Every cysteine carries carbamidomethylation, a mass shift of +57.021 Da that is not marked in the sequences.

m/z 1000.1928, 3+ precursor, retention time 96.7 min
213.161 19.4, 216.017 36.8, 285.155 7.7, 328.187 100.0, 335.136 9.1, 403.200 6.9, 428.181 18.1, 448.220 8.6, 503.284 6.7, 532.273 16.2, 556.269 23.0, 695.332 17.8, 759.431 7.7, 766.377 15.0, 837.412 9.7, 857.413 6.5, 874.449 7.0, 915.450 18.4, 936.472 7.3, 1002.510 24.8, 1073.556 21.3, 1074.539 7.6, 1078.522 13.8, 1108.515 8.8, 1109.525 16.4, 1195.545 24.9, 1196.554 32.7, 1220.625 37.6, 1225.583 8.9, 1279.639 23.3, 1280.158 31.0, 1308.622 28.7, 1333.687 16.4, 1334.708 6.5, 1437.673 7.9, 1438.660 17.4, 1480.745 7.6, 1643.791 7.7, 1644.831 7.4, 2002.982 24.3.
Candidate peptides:
- VIDLPSDQKPYVYFIFAQDQKDLQK (prob. 0.90)
Modified residues: none | Precursor mass error: +2.6 ppm | Intensity explained: 40%
Identified fragments: 213.161 (b2+); 328.187 (b3+); 503.284 (y4+); 556.269 (PSDQK internal); 759.431 (y6+); 874.449 (y7+); 1002.510 (y8+); 1073.556 (y9+); 1220.625 (y10+); 1279.639 (y21++); 1333.687 (y11+)

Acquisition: Sample species: Streptococcus mutans serotype C. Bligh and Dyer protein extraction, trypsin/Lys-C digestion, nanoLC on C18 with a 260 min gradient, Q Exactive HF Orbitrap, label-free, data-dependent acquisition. Experimental condition: material: cytoplasmic membrane; medium: Terleckyj defined medium; genotype: srtA deletion. Proteins were subjected to digestion with trypsin. The mass spectrometer used for acquisition was Q Exactive HF.